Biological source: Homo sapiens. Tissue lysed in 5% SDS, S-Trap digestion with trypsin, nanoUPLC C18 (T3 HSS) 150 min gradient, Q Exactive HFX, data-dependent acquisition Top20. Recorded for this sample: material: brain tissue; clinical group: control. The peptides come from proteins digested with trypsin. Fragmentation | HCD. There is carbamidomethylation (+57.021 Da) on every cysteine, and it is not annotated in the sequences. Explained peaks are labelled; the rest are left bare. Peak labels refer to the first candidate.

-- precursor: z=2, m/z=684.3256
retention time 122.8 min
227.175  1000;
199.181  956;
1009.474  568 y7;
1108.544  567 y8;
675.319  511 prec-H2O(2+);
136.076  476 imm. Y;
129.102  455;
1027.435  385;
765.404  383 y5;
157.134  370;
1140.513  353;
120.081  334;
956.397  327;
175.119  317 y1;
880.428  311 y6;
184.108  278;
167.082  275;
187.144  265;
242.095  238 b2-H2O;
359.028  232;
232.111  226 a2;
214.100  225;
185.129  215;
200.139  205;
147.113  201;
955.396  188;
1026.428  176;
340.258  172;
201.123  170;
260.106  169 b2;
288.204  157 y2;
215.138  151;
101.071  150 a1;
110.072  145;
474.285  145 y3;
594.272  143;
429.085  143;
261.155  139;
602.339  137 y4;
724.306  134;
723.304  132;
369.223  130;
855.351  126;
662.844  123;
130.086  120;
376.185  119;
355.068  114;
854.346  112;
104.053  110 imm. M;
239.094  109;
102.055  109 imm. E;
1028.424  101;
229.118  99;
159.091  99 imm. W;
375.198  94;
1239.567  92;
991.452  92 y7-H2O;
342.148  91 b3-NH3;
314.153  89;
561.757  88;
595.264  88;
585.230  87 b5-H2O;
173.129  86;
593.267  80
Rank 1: QMVEDYQWLR
Probability: 99%
Modified residues: none
Molecular formula: C61H90N16O18S
Mass error: +2.0 ppm
Matched intensity: 34%
Bonds covered: 8 of 9
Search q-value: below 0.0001
Protein: Protein-tyrosine kinase 2-beta (PTK2B, Q14289)
Observed mass: 1366.637 Da
Order not fixed by the main ion series: Q1-M2
Probable co-eluting peptide: LLLATMESMNGGK, charge 2, m/z 682.85; its peaks: y1 at 147.11, b2 at 227.18, y3 at 261.16, b3 at 340.26, y4 at 375.20, y6 at 593.27